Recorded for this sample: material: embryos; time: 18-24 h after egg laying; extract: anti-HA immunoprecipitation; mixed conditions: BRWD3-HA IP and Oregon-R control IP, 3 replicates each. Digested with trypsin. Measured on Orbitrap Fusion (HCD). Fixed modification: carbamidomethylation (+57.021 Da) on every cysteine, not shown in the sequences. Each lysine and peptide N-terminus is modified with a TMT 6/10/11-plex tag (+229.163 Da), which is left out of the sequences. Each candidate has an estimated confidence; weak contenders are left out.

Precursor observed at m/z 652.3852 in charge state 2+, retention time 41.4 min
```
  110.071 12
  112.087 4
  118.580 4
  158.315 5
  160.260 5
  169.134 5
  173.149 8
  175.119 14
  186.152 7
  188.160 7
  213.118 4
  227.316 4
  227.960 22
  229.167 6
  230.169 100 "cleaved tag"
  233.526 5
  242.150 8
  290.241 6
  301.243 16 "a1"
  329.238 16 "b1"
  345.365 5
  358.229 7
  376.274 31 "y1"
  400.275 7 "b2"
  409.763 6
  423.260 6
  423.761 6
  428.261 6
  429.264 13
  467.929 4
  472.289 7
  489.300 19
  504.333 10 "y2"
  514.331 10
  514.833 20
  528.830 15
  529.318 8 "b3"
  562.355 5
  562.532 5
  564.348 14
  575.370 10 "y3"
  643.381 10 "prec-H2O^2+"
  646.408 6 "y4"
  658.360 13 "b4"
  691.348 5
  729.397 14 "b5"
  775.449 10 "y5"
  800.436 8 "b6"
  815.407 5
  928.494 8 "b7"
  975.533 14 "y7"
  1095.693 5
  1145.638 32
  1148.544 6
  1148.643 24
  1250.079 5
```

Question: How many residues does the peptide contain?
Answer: Residue count: 8.

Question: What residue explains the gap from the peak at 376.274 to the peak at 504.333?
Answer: They sit 128.059 apart, and that matches glutamine (Q) (residue mass 128.059).

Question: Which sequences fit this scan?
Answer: VAEEAAQK, 0.99

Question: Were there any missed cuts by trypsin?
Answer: None present.

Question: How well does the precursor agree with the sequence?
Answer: Theoretical m/z = 652.3847, thus error = +0.7 ppm.

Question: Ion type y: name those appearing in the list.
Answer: y1, y2, y3, y4, y5 and y7.